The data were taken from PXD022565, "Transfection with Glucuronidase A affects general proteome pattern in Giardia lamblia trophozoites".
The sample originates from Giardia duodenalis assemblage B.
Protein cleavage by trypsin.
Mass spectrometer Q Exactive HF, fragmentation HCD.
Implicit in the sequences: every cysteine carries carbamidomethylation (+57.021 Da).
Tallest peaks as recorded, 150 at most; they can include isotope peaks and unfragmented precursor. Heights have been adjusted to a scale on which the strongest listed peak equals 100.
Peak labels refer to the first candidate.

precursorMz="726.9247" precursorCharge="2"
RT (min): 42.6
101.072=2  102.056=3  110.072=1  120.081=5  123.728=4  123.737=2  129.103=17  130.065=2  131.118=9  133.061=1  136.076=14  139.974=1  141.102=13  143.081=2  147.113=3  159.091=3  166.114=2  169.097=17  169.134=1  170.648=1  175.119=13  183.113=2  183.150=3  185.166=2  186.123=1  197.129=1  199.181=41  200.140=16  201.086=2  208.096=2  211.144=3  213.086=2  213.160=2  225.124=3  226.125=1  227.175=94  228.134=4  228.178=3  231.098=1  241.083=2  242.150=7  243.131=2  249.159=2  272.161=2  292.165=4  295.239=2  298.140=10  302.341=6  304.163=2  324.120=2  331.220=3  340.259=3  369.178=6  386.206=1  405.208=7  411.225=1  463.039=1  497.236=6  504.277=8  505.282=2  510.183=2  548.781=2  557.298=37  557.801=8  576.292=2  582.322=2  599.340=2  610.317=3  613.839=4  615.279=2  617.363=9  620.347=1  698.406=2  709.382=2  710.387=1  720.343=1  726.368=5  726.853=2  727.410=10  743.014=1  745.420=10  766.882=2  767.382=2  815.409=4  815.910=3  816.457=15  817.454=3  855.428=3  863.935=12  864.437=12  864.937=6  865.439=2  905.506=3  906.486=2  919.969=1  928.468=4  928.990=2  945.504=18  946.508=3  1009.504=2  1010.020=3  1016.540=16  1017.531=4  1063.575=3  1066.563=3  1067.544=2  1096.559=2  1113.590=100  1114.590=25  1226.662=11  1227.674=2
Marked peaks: 175.119 [y1], 304.163 [y2], 405.208 [y3], 504.277 [y4], 617.363 [y5], 745.420 [y6], 816.457 [y7], 945.504 [y8], 1016.540 [y9], 1113.590 [y10], 557.298 [y10++], 1226.662 [y11], 613.839 [y11++], 227.175 [b2], 340.259 [b3], 928.468 [y8-NH3], 1096.559 [y10-NH3], 548.781 [y10-NH3++], 199.181 [a2], 141.102 [internal PA-CO], 169.097 [internal PA], 183.150 [internal IP-CO], 185.166 [internal LV-CO], 201.086 [internal AE], 211.144 [internal IP], 213.086 [internal TE-H2O], 213.160 [internal LV], 231.098 [internal TE], 242.150 [internal QL], 298.140 [internal PAE], 369.178 [internal PAEA], 411.225 [internal IPAE], 497.236 [internal PAEAQ], 610.317 [internal PAEAQL], 101.072 [imm. Q], 102.056 [imm. E], 228.178 [b2 M+1], 505.282 [y4 M+1], 557.801 [y10++ M+1], 817.454 [y7 M+1], 946.508 [y8 M+1], 1114.590 [y10 M+1], 1227.674 [y11 M+1]
Candidate peptides:
* ILIPAEAQLVTER (almost certain)
Modified residues: none
Calculated mass: 1451.8348 Da
Bond coverage: 11 of 12
Neutral mass: 1451.835 Da